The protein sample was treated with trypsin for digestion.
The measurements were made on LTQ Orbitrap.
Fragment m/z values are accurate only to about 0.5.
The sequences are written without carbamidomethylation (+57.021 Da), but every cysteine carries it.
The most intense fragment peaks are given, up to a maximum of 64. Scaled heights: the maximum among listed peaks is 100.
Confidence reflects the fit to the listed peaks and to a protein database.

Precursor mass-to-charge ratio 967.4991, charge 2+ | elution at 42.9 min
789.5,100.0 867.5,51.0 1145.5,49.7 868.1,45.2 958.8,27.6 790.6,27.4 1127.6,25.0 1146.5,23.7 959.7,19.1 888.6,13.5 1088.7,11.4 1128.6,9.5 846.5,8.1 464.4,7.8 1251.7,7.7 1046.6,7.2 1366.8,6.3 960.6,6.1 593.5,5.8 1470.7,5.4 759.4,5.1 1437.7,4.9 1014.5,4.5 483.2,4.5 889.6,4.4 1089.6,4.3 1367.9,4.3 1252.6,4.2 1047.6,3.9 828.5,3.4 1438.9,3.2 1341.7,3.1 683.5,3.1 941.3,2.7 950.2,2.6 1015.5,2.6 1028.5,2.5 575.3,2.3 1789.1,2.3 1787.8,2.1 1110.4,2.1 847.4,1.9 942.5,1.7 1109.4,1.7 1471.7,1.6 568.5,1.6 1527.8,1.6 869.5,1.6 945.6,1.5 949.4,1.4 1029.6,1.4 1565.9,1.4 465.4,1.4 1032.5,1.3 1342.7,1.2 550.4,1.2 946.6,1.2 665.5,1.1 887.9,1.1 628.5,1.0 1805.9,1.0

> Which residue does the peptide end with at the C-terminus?
K, that is, lysine.

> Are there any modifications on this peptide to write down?
No, there is none to report.

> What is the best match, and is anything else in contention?
LSPAQADYISVPVEGPYK [confident, 99%]

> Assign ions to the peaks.
- 464.4: y4
- 593.5: y5
- 789.5: y7
- 888.6: y8
- 1088.7: y10
- 1251.7: y11
- 1366.8: y12
- 1437.7: y13
- 867.5: y16++
- 683.5: b7
- 846.5: b8
- 1046.6: b10
- 1145.5: b11
- 1341.7: b13
- 1470.7: b14
- 1787.8: b17
- 575.3: y5-H2O
- 550.4: b6-H2O
- 828.5: b8-H2O
- 1028.5: b10-H2O
- 1127.6: b11-H2O
- 958.8: parent-H2O++
- 465.4: y4 isotope
- 790.6: y7 isotope
- 847.4: b8 isotope
- 889.6: y8 isotope
- 1047.6: b10 isotope
- 1089.6: y10 isotope
- 1128.6: b11-H2O isotope
- 1146.5: b11 isotope
- 1252.6: y11 isotope
- 1342.7: b13 isotope
- 1367.9: y12 isotope
- 1438.9: y13 isotope
- 1471.7: b14 isotope

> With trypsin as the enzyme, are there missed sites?
It has none.

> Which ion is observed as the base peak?
m/z 789.5: y7, the last 7 residues (PVEGPYK), charge 1+.

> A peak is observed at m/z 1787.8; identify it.
m/z 1787.8 is assigned as b17, that is, the first 17 residues (LSPAQADYISVPVEGPY), charge 1+.